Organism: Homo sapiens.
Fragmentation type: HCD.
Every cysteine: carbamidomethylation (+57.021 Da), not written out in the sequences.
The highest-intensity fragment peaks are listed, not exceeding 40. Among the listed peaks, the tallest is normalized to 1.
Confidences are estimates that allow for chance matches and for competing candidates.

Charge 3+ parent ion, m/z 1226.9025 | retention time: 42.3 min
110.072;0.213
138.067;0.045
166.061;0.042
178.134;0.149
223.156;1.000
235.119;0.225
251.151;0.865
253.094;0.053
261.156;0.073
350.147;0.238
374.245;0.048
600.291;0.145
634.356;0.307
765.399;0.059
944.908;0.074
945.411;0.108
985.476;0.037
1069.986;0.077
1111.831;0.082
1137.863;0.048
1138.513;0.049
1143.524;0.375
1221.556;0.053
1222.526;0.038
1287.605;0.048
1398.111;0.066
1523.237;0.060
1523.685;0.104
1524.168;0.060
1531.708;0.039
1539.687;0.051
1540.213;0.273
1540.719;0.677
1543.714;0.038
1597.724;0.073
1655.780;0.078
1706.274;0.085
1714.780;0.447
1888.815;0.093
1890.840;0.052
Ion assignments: imm(H) = 110.07, a2 = 223.16, int. PH = 235.12, b2 = 251.15, int. HD = 253.09, y2 = 261.16, int. PHD = 350.15, b5 = 600.29, y5 = 634.36, y6 = 765.40, y8 = 985.48, b18++ = 1069.99, b20-NH3++ = 1138.51, y30+++ = 1143.52, y11 = 1287.61, y24-NH3++ = 1398.11, y27-NH3++ = 1531.71, y27++ = 1540.21, y27++ M+1 = 1540.72, y28++ = 1597.72, y15 = 1655.78, y30-NH3++ = 1706.27, y30++ = 1714.78
Plausible peptides: {"HIPHDPVALEEHFRDDDDGPVSSQGYMPYLNK": 0.90}
Modifications: none; Precursor error: +0.3 ppm; Share of listed intensity explained: 83%; Bonds covered: 10 of 31; Taxon: Homo sapiens; Residues whose order the peaks leave open: H1-I2, P3-H4, P6-D17, G19-V21, S22-Q24, G25-Y26, P28-L30, N31-K32